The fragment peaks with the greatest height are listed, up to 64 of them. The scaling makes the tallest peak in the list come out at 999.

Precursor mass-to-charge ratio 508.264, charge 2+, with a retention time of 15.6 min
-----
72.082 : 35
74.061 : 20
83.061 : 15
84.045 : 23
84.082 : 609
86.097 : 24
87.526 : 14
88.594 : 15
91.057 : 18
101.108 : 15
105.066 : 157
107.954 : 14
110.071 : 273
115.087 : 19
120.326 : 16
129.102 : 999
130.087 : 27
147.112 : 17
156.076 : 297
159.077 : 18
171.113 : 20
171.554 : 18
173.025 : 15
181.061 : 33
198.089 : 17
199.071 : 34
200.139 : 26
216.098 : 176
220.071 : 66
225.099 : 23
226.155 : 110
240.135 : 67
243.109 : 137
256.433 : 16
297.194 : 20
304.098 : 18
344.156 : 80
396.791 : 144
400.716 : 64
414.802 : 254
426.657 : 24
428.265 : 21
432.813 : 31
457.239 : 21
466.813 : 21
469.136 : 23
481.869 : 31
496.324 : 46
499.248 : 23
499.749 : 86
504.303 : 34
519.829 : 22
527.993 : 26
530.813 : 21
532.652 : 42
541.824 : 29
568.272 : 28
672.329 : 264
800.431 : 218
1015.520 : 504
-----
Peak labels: 156.076 y1 +H | 243.109 y2 +S | 344.156 y3 +T | 457.239 y4 +L | 672.329 y6 +SQ | 800.431 y7 +K | 400.716 y7 2+ | 216.098 b2 +SQ | 225.099 y2-H2O | 568.272 y5-NH3 | 198.089 b2-H2O | 199.071 b2-NH3 | 499.749 precursor-NH3 2+ | 1015.520 precursor | 74.061 immonium T | 84.045 immonium Q-NH3 | 84.082 immonium K-NH3 | 86.097 immonium L/I | 101.108 immonium K | 110.071 immonium H
Putative IDs:
1. SQKSQLTSH, probability 0.99
Share of listed intensity explained: 53% | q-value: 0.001 | Protein: Zinc finger protein 84 (ZNF84, P51523) | Residues: 273-281 | Species: Homo sapiens

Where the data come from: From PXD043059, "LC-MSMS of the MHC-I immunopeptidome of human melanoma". The sample was obtained from Homo sapiens. Tissue or cell lysis in CHAPS buffer, MHC I immunoprecipitation with W6/32 antibody beads, acid elution, C18 stage-tip peptide isolation; nanoLC-MS/MS on Orbitrap (Q Exactive HF / HF-X), positive mode, data-dependent acquisition. Conditions of this sample: extract: MHC class I immunoprecipitated peptides. Proteolytic digestion was not part of the sample preparation.